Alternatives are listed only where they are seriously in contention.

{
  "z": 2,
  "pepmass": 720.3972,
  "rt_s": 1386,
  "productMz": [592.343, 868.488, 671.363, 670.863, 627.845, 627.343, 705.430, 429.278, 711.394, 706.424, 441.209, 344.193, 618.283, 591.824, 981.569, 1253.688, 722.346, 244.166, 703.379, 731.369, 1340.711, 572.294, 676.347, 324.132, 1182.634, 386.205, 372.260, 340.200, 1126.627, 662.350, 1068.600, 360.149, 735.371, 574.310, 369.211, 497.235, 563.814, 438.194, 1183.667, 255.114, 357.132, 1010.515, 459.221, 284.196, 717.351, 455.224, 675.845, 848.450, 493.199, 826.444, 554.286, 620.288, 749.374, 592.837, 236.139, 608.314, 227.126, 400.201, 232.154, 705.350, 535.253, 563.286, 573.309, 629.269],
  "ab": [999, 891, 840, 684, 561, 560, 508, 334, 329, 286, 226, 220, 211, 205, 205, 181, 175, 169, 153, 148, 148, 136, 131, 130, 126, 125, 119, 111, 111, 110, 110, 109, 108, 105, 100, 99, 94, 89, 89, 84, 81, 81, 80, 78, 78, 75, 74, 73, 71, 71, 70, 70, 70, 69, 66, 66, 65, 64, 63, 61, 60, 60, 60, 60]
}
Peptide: VSAGGSIYIYGKPK, very high, 99%
Modified residues: none
Interpreted peaks: {"y2": 244.166, "y3": 372.260, "y4": 429.278, "y5": 592.343, "y6": 705.430, "y7": 868.488, "y8": 981.569, "y9": 1068.600, "y11": 1182.634, "y11++": 591.824, "y12": 1253.688, "y12++": 627.343, "y13": 1340.711, "y13++": 670.863, "b6": 459.221, "b7": 572.294, "b8": 735.371, "b9": 848.450, "y13-NH3++": 662.350, "b6-H2O": 441.209, "b7-H2O": 554.286, "b8-H2O": 717.351, "prec-H2O++": 711.394, "int(YIYG)": 497.235, "y12++ isotope": 627.845, "y13++ isotope": 671.363}

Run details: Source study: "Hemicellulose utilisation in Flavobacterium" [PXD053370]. Source species: Flavobacterium sp. F52. Conditions of this sample: material: whole cells; medium: minimal A medium with glucose. Protease: trypsin. Instrument used: Orbitrap Fusion.